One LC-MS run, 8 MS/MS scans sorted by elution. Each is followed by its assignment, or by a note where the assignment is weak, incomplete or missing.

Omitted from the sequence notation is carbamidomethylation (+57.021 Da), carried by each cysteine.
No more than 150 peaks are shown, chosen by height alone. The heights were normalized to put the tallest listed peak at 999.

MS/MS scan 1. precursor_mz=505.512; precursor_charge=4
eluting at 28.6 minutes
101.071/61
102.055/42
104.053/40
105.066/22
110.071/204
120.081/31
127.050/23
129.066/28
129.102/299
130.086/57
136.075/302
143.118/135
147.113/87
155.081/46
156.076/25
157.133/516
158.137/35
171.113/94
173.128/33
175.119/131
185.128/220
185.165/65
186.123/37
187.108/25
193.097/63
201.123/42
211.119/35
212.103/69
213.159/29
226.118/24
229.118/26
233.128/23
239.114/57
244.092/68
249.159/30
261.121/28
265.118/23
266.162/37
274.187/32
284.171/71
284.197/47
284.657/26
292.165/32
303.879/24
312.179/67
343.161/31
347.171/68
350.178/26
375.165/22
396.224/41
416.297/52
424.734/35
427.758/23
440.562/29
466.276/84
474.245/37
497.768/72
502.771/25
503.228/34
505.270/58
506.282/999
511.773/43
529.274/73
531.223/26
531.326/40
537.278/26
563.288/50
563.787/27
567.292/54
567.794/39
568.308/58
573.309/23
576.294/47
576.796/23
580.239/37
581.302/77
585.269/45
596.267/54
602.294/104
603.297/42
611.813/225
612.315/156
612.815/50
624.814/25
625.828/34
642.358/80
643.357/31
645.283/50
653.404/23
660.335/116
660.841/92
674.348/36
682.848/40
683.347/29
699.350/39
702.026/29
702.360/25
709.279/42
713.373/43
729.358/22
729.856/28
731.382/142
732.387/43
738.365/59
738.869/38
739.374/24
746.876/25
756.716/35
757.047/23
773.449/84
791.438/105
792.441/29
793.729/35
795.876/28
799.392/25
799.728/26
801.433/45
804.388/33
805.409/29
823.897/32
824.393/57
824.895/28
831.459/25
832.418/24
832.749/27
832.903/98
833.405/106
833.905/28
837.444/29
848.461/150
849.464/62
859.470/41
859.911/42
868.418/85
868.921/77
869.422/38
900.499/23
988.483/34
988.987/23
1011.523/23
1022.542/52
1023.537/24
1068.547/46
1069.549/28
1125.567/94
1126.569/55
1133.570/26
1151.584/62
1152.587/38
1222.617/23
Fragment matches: 147.113 (y1), 284.171 (y2), 474.245 (y3), 573.309 (y4), 731.382 (y6), 859.470 (y7), 1022.542 (y8), 511.773 (y8(2+)), 1151.584 (y9), 576.294 (y9(2+)), 625.828 (y10(2+)), 682.848 (y11(2+)), 746.876 (y12(2+)), 804.388 (y13(2+)), 832.903 (y14(2+)), 868.418 (y15(2+)), 185.128 (b2), 284.197 (b3), 129.102 (y1-18), 130.086 (y1-17), 266.162 (y2-18), 713.373 (y6-18), 502.771 (y8-18(2+)), 1133.570 (y9-18), 567.292 (y9-18(2+)), 738.365 (y12-17(2+)), 795.876 (y13-17(2+)), 823.897 (y14-18(2+)), 824.393 (y14-17(2+)), 157.133 (a2), 244.092 (int(AGD)), 343.161 (int(NVE)), 101.071 (imm. Q), 102.055 (imm. E), 110.071 (imm. H), 136.075 (imm. Y), 158.137 (a2+i), 567.794 (y9-18(2+)+i), 576.796 (y9(2+)+i), 683.347 (y11(2+)+i), 732.387 (y6+i), 738.869 (y12-17(2+)+i), 739.374 (y12-17(2+)+2i), 824.895 (y14-17(2+)+i), 833.405 (y14(2+)+i), 833.905 (y14(2+)+2i), 868.921 (y15(2+)+i), 869.422 (y15(2+)+2i), 1023.537 (y8+i), 1152.587 (y9+i)
Shortlist:
* AIVAGDQNVEYKGTVW[+3.9949]HK - 0.90

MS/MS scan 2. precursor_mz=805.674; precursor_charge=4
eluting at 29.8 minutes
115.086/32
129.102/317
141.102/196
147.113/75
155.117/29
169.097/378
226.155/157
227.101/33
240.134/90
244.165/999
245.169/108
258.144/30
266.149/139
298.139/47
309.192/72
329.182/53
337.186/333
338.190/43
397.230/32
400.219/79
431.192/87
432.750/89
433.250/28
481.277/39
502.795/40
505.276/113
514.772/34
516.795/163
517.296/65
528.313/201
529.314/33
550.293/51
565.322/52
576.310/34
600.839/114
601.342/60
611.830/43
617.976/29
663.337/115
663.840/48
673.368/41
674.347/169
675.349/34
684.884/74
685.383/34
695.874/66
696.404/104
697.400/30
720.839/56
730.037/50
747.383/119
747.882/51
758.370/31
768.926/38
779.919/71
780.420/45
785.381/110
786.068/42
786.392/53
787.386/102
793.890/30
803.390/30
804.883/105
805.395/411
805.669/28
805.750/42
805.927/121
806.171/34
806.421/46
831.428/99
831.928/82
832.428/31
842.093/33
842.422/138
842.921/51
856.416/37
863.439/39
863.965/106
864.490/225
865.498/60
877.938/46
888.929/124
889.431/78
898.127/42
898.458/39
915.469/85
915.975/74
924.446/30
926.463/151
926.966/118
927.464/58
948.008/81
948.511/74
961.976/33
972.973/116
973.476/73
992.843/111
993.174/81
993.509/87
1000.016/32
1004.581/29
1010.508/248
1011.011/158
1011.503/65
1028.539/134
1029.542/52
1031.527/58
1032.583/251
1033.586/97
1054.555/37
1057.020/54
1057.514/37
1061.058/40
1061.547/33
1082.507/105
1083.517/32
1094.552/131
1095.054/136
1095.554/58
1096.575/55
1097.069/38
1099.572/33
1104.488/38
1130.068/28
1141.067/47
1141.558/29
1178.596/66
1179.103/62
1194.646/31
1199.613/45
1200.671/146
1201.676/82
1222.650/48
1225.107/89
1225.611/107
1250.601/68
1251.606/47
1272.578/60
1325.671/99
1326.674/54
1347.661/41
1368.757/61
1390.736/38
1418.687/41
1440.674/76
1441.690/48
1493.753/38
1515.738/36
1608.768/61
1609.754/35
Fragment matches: nothing assigned
Shortlist: not identified

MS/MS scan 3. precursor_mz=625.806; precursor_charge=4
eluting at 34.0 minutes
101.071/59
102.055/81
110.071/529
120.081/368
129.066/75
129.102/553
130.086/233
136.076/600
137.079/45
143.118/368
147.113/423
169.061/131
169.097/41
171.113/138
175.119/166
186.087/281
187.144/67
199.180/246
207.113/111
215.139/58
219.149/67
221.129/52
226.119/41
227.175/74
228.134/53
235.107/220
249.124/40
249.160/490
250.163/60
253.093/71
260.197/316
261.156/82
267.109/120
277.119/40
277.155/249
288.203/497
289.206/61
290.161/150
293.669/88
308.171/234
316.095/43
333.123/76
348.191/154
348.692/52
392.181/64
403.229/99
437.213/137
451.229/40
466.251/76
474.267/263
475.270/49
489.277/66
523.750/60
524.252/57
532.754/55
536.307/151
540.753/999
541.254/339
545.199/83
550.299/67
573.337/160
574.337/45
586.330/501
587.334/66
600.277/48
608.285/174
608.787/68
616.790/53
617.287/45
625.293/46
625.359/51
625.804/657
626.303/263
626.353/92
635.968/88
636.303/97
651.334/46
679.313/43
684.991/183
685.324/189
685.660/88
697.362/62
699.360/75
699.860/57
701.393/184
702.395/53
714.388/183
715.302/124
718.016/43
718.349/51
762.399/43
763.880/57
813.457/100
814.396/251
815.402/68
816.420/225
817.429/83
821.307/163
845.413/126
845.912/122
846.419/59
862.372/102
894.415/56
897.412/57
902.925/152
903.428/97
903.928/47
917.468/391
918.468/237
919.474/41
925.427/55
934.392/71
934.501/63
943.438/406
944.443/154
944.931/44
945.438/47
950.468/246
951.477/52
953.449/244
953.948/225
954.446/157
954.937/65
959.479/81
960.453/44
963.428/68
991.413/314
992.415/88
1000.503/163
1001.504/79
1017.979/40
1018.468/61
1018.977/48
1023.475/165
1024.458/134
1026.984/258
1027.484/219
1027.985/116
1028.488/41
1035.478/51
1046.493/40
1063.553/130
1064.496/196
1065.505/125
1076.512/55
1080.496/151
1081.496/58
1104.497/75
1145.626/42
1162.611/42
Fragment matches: 147.113 (y1), 261.156 (y2), 1145.626 (y10), 699.360 (y12(2+)), 763.880 (y13(2+)), 845.413 (y14(2+)), 902.925 (y15(2+)), 953.449 (y16(2+)), 635.968 (y16(3+)), 1026.984 (y17(2+)), 684.991 (y17(3+)), 1076.512 (y18(2+)), 718.016 (y18(3+)), 277.155 (b2), 348.191 (b3), 129.102 (y1-18), 130.086 (y1-17), 1000.503 (y9-17), 894.415 (y15-17(2+)), 944.931 (y16-17(2+)), 1017.979 (y17-18(2+)), 1018.468 (y17-17(2+)), 249.160 (a2), 545.199 (int(DYEH)), 102.055 (imm. E), 110.071 (imm. H), 120.081 (imm. F), 136.076 (imm. Y), 137.079 (imm. Y+i), 250.163 (a2+i), 636.303 (y16(3+)+i), 685.324 (y17(3+)+i), 685.660 (y17(3+)+2i), 699.860 (y12(2+)+i), 718.349 (y18(3+)+i), 845.912 (y14(2+)+i), 846.419 (y14(2+)+2i), 903.428 (y15(2+)+i), 903.928 (y15(2+)+2i), 945.438 (y16-17(2+)+i), 953.948 (y16(2+)+i), 954.446 (y16(2+)+2i), 1001.504 (y9-17+i), 1018.977 (y17-17(2+)+i), 1027.484 (y17(2+)+i), 1027.985 (y17(2+)+2i), 1028.488 (y17(2+)+3i)
Shortlist:
* LYAVFTDYEHDKVSRDEAVNK as its M+1 isotope - 0.90

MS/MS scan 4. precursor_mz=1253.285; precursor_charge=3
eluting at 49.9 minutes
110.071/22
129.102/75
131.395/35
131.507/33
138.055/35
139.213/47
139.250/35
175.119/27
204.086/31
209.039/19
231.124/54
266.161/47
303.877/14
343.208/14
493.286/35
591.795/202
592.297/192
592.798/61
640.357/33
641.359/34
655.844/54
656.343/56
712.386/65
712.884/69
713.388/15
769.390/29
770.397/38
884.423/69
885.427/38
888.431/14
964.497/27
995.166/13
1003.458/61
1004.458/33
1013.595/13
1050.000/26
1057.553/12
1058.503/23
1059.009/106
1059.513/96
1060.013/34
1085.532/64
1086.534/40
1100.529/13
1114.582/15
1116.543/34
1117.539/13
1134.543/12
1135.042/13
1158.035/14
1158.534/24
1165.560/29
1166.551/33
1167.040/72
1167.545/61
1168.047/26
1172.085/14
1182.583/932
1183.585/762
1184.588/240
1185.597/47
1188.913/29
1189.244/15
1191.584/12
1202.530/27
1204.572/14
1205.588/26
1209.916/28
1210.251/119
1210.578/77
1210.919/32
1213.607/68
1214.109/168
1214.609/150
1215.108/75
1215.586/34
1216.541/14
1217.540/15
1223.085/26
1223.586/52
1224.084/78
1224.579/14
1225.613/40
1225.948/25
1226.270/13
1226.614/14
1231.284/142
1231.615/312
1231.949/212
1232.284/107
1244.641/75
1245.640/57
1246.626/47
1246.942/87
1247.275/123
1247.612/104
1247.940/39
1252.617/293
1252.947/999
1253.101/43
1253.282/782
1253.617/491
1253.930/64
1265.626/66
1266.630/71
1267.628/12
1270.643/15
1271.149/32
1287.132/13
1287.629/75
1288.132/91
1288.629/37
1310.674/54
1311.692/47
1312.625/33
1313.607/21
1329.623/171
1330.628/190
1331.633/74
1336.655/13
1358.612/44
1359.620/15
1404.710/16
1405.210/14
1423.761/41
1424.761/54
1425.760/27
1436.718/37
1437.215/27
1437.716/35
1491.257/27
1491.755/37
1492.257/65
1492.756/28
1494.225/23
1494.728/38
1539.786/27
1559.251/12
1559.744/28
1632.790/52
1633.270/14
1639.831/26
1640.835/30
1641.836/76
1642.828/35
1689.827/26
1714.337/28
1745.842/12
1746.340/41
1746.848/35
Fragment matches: 175.119 (y1), 343.208 (y3), 1085.532 (y11), 1182.583 (y12), 591.795 (y12(2+)), 1310.674 (y13), 655.844 (y13(2+)), 1423.761 (y14), 712.386 (y14(2+)), 1639.831 (y16), 1213.607 (y24(2+)), 266.161 (b2), 493.286 (b4), 640.357 (b5), 769.390 (b6), 884.423 (b7), 1216.541 (b10), 1329.623 (b11), 1058.503 (b19(2+)), 1166.551 (b21(2+)), 1223.085 (b22(2+)), 1287.132 (b23(2+)), 1165.560 (y12-17), 1265.626 (b11-64), 1050.000 (b19-17(2+)), 1158.035 (b21-17(2+)), 1746.340 (b33-18(2+)), 110.071 (imm. H), 592.297 (y12(2+)+i), 592.798 (y12(2+)+2i), 641.359 (b5+i), 656.343 (y13(2+)+i), 712.884 (y14(2+)+i), 713.388 (y14(2+)+2i), 770.397 (b6+i), 885.427 (b7+i), 1059.009 (b19(2+)+i), 1059.513 (b19(2+)+2i), 1060.013 (b19(2+)+3i), 1086.534 (y11+i), 1158.534 (b21-17(2+)+i), 1183.585 (y12+i), 1184.588 (y12+2i), 1185.597 (y12+3i), 1214.109 (y24(2+)+i), 1214.609 (y24(2+)+2i), 1215.108 (y24(2+)+3i), 1217.540 (b10+i), 1223.586 (b22(2+)+i), 1224.084 (b22(2+)+2i), 1224.579 (b22(2+)+3i), 1266.630 (b11-64+i), 1267.628 (b11-64+2i), 1287.629 (b23(2+)+i), 1288.132 (b23(2+)+2i), 1288.629 (b23(2+)+3i), 1330.628 (b11+i), 1331.633 (b11+2i), 1424.761 (y14+i), 1425.760 (y14+2i), 1640.835 (y16+i), 1641.836 (y16+2i), 1642.828 (y16+3i), 1746.848 (b33-18(2+)+i)
Shortlist:
* KHNLFEDNM[+15.9949]ALPSESVSSLTDLKPPTGSNQASPAR as its M+3 isotope - 0.90

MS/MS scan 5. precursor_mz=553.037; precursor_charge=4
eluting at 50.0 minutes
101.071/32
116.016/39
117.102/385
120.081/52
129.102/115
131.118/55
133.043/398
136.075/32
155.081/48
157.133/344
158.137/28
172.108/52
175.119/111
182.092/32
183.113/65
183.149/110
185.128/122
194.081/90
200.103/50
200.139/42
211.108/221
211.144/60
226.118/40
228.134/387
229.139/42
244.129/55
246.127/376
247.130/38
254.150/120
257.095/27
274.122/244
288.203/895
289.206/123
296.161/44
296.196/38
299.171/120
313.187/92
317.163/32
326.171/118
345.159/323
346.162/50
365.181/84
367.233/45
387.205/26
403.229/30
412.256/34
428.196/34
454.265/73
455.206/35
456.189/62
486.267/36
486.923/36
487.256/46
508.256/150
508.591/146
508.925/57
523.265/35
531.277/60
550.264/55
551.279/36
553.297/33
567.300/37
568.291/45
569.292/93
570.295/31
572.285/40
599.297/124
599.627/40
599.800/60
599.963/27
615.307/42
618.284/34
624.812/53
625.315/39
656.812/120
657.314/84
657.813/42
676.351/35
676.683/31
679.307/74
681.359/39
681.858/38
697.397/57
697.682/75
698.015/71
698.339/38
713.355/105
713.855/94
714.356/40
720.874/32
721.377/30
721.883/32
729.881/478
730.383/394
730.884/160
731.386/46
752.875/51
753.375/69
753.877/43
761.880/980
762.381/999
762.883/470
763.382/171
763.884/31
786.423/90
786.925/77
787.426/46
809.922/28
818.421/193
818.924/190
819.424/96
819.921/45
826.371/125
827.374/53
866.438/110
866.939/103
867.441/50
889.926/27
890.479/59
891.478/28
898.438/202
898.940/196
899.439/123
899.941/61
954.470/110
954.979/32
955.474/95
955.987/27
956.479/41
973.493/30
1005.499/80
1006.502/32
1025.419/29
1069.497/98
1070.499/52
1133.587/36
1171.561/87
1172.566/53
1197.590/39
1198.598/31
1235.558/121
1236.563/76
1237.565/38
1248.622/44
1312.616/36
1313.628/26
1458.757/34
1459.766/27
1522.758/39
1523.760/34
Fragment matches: 175.119 (y1), 288.203 (y2), 403.229 (y3), 550.264 (y4), 679.307 (y5), 826.371 (y6), 954.470 (y7), 1069.497 (y8), 1197.590 (y9), 599.297 (y9(2+)), 1312.616 (y10), 656.812 (y10(2+)), 713.355 (y11(2+)), 1522.758 (y12), 761.880 (y12(2+)), 508.256 (y12(3+)), 818.421 (y13(2+)), 898.438 (y14(2+)), 228.134 (b2), 299.171 (b3), 412.256 (b4), 572.285 (b5), 486.267 (y4-64), 615.307 (y5-64), 762.381 (y6-64), 1005.499 (y8-64), 1133.587 (y9-64), 567.300 (y9-64(2+)), 1248.622 (y10-64), 624.812 (y10-64(2+)), 681.359 (y11-64(2+)), 1458.757 (y12-64), 729.881 (y12-64(2+)), 752.875 (y12-18(2+)), 753.375 (y12-17(2+)), 786.423 (y13-64(2+)), 866.438 (y14-64(2+)), 889.926 (y14-17(2+)), 211.108 (b2-17), 200.139 (a2), 313.187 (int(QAL)), 326.171 (int(PLD)), 345.159 (int(ALC)), 387.205 (int(LCL)), 454.265 (int(PLDK)), 569.292 (int(PLDKD)), 101.071 (imm. Q), 120.081 (imm. F), 133.043 (imm. C(cam)), 229.139 (b2+i), 289.206 (y2+i), 346.162 (int(ALC)+i), 508.591 (y12(3+)+i), 508.925 (y12(3+)+2i), 570.295 (int(PLDKD)+i), 599.800 (y9(2+)+i), 625.315 (y10-64(2+)+i), 657.314 (y10(2+)+i), 657.813 (y10(2+)+2i), 681.858 (y11-64(2+)+i), 713.855 (y11(2+)+i), 714.356 (y11(2+)+2i), 730.383 (y12-64(2+)+i), 730.884 (y12-64(2+)+2i), 731.386 (y12-64(2+)+3i), 753.877 (y12-17(2+)+i), 763.382 (y6-64+i), 786.925 (y13-64(2+)+i), 787.426 (y13-64(2+)+2i), 818.924 (y13(2+)+i), 819.424 (y13(2+)+2i), 819.921 (y13(2+)+3i), 827.374 (y6+i), 866.939 (y14-64(2+)+i), 867.441 (y14-64(2+)+2i), 898.940 (y14(2+)+i), 899.439 (y14(2+)+2i), 899.941 (y14(2+)+3i), 955.474 (y7+i), 956.479 (y7+2i), 1006.502 (y8-64+i), 1070.499 (y8+i), 1198.598 (y9+i), 1313.628 (y10+i), 1459.766 (y12-64+i), 1523.760 (y12+i)
Shortlist:
* VQALCLPLDKDKFEM[+15.9949]DLR as its M+2 isotope - 0.99

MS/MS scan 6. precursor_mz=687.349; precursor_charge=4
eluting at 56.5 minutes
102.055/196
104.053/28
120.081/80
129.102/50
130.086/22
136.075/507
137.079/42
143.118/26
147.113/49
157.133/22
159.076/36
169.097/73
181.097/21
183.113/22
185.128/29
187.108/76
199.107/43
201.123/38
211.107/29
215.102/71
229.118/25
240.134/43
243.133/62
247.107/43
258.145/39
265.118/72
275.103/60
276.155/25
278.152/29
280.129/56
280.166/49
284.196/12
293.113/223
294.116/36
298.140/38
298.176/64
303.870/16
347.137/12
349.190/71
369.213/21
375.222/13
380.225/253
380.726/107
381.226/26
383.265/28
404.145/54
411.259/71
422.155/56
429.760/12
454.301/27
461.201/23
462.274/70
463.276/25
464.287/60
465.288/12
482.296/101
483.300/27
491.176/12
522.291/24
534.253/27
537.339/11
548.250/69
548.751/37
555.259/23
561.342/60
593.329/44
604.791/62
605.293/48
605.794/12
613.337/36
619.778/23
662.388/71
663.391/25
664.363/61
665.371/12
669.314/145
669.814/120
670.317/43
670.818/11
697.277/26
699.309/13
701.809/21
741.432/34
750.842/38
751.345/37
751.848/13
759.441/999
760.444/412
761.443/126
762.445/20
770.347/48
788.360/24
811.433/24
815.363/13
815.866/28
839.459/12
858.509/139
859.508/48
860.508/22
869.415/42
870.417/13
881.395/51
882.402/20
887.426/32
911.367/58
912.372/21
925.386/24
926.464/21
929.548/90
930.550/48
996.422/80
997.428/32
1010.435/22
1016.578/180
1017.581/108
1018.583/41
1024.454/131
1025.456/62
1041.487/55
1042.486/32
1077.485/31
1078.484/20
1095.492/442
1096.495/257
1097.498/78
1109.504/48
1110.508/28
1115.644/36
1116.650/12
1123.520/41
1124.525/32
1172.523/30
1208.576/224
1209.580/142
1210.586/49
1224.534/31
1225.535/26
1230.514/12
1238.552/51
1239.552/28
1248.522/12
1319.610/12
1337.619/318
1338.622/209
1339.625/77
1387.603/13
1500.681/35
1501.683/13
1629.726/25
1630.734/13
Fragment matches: 147.113 (y1), 278.152 (y2), 349.190 (y3), 462.274 (y4), 561.342 (y5), 662.388 (y6), 759.441 (y7), 380.225 (y7(2+)), 858.509 (y8), 429.760 (y8(2+)), 929.548 (y9), 1016.578 (y10), 1115.644 (y11), 215.102 (b2), 911.367 (b8), 1024.454 (b9), 1095.492 (b10), 548.250 (b10(2+)), 1208.576 (b11), 604.791 (b11(2+)), 1337.619 (b12), 669.314 (b12(2+)), 1500.681 (b13), 750.842 (b13(2+)), 1629.726 (b14), 815.363 (b14(2+)), 129.102 (y1-18), 130.086 (y1-17), 741.432 (y7-18), 1077.485 (b10-18), 1319.610 (b12-18), 187.108 (a2), 157.133 (int(LA-28)), 159.076 (int(SA)), 181.097 (int(PT-18)), 183.113 (int(TV-18)), 185.128 (int(LA)), 199.107 (int(PT)), 201.123 (int(TV)), 229.118 (int(DI)), 240.134 (int(VSA-18)), 243.133 (int(IE)), 258.145 (int(VSA)), 265.118 (int(EY-28)), 275.103 (int(EY-18)), 280.166 (int(VPT-18)), 284.196 (int(VLA)), 293.113 (int(EY)), 298.176 (int(VPT)), 369.213 (int(AVPT)), 404.145 (int(EYE-18)), 411.259 (int(PTVL)), 422.155 (int(EYE)), 482.296 (int(PTVLA)), 613.337 (int(PTVLAM)), 102.055 (imm. E), 104.053 (imm. M), 136.075 (imm. Y), 137.079 (imm. Y+i), 294.116 (int(EY)+i), 380.726 (y7(2+)+i), 381.226 (y7(2+)+2i), 463.276 (y4+i), 483.300 (int(PTVLA)+i), 548.751 (b10(2+)+i), 605.293 (b11(2+)+i), 605.794 (b11(2+)+2i), 663.391 (y6+i), 669.814 (b12(2+)+i), 670.317 (b12(2+)+2i), 670.818 (b12(2+)+3i), 751.345 (b13(2+)+i), 751.848 (b13(2+)+2i), 760.444 (y7+i), 761.443 (y7+2i), 762.445 (y7+3i), 815.866 (b14(2+)+i), 859.508 (y8+i), 860.508 (y8+2i), 912.372 (b8+i), 930.550 (y9+i), 1017.581 (y10+i), 1018.583 (y10+2i), 1025.456 (b9+i), 1078.484 (b10-18+i), 1096.495 (b10+i), 1097.498 (b10+2i), 1116.650 (y11+i), 1209.580 (b11+i), 1210.586 (b11+2i), 1338.622 (b12+i), 1339.625 (b12+2i), 1501.683 (b13+i), 1630.734 (b14+i)
Shortlist:
* VDIDDHTDLAIEYEVSAVPTVLAMK as its M+2 isotope - 0.99

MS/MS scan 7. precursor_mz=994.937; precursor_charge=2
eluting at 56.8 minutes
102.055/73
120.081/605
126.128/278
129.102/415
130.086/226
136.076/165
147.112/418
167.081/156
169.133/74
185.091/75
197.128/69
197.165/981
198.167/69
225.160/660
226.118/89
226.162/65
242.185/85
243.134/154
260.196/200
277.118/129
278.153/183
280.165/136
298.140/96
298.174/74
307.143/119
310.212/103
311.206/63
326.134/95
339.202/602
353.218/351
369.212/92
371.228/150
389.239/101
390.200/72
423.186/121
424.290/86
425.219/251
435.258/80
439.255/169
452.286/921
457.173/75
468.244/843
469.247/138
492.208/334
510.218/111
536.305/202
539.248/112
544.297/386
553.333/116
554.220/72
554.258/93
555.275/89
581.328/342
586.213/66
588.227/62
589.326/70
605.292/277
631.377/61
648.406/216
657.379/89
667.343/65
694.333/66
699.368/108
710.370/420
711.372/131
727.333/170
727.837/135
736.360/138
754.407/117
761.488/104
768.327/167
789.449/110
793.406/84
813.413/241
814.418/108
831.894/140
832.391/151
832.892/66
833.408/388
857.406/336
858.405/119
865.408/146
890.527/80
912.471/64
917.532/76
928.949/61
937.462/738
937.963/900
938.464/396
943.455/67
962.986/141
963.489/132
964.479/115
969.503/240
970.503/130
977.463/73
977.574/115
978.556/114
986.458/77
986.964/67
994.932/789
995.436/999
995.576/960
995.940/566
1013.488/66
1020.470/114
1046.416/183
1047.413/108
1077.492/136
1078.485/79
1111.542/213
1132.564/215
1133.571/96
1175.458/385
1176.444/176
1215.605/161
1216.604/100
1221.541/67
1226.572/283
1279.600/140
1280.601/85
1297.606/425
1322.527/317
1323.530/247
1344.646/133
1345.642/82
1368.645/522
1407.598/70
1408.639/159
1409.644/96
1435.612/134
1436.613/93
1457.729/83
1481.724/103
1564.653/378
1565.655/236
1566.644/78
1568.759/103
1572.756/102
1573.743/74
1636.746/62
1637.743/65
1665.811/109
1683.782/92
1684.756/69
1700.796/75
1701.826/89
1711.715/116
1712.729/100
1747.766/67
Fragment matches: 147.112 (y1), 278.153 (y2), 425.219 (y3), 554.258 (y4), 667.343 (y5), 943.455 (y7), 1221.541 (y9), 831.894 (y13(2+)), 768.327 (b7), 1046.416 (b9), 1175.458 (b10), 588.227 (b10(2+)), 1322.527 (b11), 1435.612 (b12), 1564.653 (b13), 1711.715 (b14), 129.102 (y1-18), 130.086 (y1-17), 994.932 (precursor(2+)), 102.055 (imm. E), 120.081 (imm. F), 136.076 (imm. Y), 832.391 (y13(2+)+i), 832.892 (y13(2+)+2i), 995.436 (precursor(2+)+i), 995.940 (precursor(2+)+2i), 1047.413 (b9+i), 1323.530 (b11+i), 1436.613 (b12+i), 1565.655 (b13+i), 1712.729 (b14+i)
Shortlist:
* N[-17.0265]NDGRIDYDEFLEFMK - 0.35
* NN[-17.0265]DGRIDYDEFLEFMK - 0.35

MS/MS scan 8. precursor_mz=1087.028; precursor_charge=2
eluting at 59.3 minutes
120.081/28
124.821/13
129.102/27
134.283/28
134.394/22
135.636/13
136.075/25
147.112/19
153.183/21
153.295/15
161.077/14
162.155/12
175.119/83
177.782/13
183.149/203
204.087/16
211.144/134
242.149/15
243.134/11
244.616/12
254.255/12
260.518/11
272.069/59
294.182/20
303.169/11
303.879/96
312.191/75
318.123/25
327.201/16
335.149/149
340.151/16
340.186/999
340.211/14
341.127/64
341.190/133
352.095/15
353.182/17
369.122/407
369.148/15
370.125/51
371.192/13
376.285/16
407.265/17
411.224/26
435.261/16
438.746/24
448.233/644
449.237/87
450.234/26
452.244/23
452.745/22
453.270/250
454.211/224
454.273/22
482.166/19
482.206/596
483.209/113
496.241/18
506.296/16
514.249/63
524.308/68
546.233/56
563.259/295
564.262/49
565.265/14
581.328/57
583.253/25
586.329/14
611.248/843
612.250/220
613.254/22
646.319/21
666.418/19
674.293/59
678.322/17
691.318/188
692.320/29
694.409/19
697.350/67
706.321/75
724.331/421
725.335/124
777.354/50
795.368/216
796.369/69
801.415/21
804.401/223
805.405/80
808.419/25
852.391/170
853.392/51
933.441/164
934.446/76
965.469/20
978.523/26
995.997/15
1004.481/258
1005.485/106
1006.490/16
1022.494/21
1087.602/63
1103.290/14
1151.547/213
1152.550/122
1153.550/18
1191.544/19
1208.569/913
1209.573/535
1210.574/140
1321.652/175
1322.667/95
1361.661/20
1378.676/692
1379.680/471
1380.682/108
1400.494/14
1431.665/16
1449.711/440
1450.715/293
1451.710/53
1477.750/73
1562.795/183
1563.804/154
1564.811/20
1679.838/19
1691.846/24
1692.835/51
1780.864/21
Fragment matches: 175.119 (y1), 335.149 (y2), 448.233 (y3), 563.259 (y4), 691.318 (y5), 804.401 (y6), 933.441 (y7), 1004.481 (y8), 1151.547 (y9), 1208.569 (y10), 1321.652 (y11), 1378.676 (y12), 1449.711 (y13), 1562.795 (y14), 1691.846 (y15), 272.069 (b2), 369.122 (b3), 482.206 (b4), 611.248 (b5), 724.331 (b6), 795.368 (b7), 852.391 (b8), 965.469 (b9), 1022.494 (b10), 318.123 (y2-17), 546.233 (y4-17), 674.293 (y5-17), 1191.544 (y10-17), 352.095 (b3-17), 706.321 (b6-18), 777.354 (b7-18), 341.127 (a3), 454.211 (a4), 583.253 (a5), 183.149 (int(PL-28)), 211.144 (int(PL)), 242.149 (int(LQ)), 243.134 (int(LE)), 340.186 (int(PLE)), 353.182 (int(ELQ-18)), 371.192 (int(ELQ)), 453.270 (int(PLEL)), 524.308 (int(PLELA)), 581.328 (int(PLELAG)), 120.081 (imm. F), 341.190 (int(PLE)+i), 370.125 (b3+i), 449.237 (y3+i), 454.273 (int(PLEL)+i), 483.209 (b4+i), 564.262 (y4+i), 565.265 (y4+2i), 612.250 (b5+i), 613.254 (b5+2i), 692.320 (y5+i), 725.335 (b6+i), 796.369 (b7+i), 805.405 (y6+i), 853.392 (b8+i), 934.446 (y7+i), 1005.485 (y8+i), 1006.490 (y8+2i), 1152.550 (y9+i), 1153.550 (y9+2i), 1209.573 (y10+i), 1210.574 (y10+2i), 1379.680 (y12+i), 1380.682 (y12+2i), 1450.715 (y13+i), 1451.710 (y13+2i), 1563.804 (y14+i), 1564.811 (y14+2i)
Shortlist:
* CQ[-17.0265]PLELAGLGFAELQDLCR - 0.75

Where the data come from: This one is from Homo sapiens. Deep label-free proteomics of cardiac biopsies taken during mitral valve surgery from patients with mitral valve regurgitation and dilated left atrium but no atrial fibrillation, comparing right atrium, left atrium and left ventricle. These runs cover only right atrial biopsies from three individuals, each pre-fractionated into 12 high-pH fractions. Digested with trypsin. Which instrument and fragmentation? Q Exactive and HCD.